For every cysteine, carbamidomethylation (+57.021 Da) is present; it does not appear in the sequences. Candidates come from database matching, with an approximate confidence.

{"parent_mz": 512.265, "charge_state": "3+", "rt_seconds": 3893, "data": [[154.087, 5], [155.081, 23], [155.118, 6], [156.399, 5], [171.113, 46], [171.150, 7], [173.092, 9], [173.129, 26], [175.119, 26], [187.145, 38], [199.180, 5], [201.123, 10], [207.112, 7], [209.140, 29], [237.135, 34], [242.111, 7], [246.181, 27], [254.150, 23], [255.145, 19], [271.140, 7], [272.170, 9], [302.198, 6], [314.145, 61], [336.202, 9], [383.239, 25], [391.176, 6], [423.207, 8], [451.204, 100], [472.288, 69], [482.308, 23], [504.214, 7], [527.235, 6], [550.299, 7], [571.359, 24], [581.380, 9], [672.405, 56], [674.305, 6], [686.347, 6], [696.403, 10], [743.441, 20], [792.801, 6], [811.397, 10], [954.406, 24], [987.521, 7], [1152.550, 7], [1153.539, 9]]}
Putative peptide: [+27.9949]-ERHPGSFDVVHVK
Reliability: tentative
Precursor neutral mass: 1533.773 Da
Interpreted peaks: y2 = 246.18, y3 = 383.24, y4 = 482.31, y5 = 581.38, y6 = 696.40, y9 = 987.52, b2 = 314.15, b3 = 451.20, b8 = 954.41, b9^2 = 527.24, b10 = 1152.55, b6-H2O = 674.31, a3 = 423.21, internal PGS = 242.11, internal VVH = 336.20

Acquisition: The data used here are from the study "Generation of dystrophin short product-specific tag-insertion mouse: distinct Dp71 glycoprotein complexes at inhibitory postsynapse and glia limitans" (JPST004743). The sample was obtained from Mus musculus. The study built a mouse with a hemagglutinin (HA) tag inserted specifically into the short dystrophin product Dp71, to follow native Dp71 expression in the brain. Anti-HA pull-downs were used to find Dp71 binding partners in synaptic and glial complexes. The one run deposited comes from the tag-insertion (transgenic) mouse. The digesting enzyme was trypsin. Which instrument and fragmentation? Q Exactive and HCD.